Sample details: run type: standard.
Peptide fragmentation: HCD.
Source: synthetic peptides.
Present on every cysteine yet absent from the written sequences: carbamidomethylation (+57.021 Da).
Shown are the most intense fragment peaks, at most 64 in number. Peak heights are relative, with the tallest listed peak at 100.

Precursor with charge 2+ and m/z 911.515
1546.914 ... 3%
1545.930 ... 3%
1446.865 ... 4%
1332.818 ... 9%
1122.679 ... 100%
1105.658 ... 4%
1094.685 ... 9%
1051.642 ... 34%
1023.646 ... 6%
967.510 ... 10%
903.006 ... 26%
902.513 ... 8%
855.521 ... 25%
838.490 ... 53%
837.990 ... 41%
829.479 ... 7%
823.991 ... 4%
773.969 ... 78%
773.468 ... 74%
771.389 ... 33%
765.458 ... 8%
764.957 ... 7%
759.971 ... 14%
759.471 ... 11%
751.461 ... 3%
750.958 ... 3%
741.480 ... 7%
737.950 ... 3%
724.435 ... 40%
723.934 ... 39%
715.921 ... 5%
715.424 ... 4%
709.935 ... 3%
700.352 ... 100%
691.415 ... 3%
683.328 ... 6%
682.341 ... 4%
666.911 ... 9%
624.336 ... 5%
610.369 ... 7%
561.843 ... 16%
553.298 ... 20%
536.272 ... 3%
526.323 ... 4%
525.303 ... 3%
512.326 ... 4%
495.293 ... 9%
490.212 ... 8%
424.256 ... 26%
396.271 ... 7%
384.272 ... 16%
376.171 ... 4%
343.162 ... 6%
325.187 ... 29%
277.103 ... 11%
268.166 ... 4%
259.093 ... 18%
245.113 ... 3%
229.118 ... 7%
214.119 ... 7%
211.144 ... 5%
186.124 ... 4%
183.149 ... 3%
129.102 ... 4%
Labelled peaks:
186.124  int NV-CO
211.144  b2-NH3
214.119  int NV
229.118  int VE
259.093  y2-H2O
268.166  int PVA
277.103  y2
325.187  int PLN
343.162  int NVE
376.171  y3
384.272  b3
424.256  int PLNV
490.212  y4
526.323  b9(2+)
553.298  int PLNVE
561.843  b10(2+)
610.369  b11(2+)
666.911  b12(2+)
682.341  y6-H2O
683.328  y6-NH3
700.352  y6
715.424  b13-NH3(2+)
715.921  b13-NH3(2+)+i
723.934  b13(2+)
724.435  b13(2+)+i
741.480  b6
764.957  b14-NH3(2+)
765.458  b14-NH3(2+)+i
771.389  y7
773.468  b14(2+)
773.969  b14(2+)+i
829.479  b15-NH3(2+)
837.990  b15(2+)
838.490  b7-NH3
855.521  b7
902.513  parent-H2O(2+)
903.006  parent-NH3(2+)
967.510  y9
1023.646  a9
1051.642  b9
1094.685  a10
1105.658  b10-NH3
1122.679  b10
1332.818  b12
1446.865  b13
1545.930  b14
Candidate: KVRPLFNPVAPLNVEE, high
Calculated mass: 1821.0149 Da
Share of listed intensity explained: 91%
Bond coverage: 10 of 15